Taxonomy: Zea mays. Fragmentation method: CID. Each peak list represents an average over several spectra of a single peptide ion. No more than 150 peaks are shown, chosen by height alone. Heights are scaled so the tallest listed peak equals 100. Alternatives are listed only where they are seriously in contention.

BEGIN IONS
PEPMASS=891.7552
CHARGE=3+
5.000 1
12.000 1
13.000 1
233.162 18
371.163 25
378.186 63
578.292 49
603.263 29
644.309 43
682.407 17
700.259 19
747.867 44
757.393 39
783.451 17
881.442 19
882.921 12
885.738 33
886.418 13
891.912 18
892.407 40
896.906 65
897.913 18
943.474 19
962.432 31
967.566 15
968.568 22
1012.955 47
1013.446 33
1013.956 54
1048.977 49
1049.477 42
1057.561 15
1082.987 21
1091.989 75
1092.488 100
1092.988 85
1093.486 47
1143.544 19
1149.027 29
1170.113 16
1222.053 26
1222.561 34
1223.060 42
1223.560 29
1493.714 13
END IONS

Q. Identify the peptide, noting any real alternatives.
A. MVFLSATMSNATEFAEWIC(cam)SLHK - very high

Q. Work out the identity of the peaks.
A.
644.309  y5
757.393  y6
943.474  y7
1143.544  y9
896.906  y15++
962.432  y16++
1012.955  y17++
1091.989  y19++
1222.053  y21++
378.186  b3
578.292  b5
1082.987  y19-H2O++
885.738  precursor-H2O+++
1013.446  y17++ 13C
1013.956  y17++ 13C2
1092.488  y19++ 13C
1092.988  y19++ 13C2
1093.486  y19++ 13C3
1222.561  y21++ 13C
1223.060  y21++ 13C2
1223.560  y21++ 13C3

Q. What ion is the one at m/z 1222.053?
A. m/z 1222.053 is labelled y21++, which refers to the last 21 residues (FLSATMSNATEFAEWICSLHK), charge 2+.

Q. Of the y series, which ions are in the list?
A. y5, y6, y7, y9, y15, y16, y17, y19 and y21.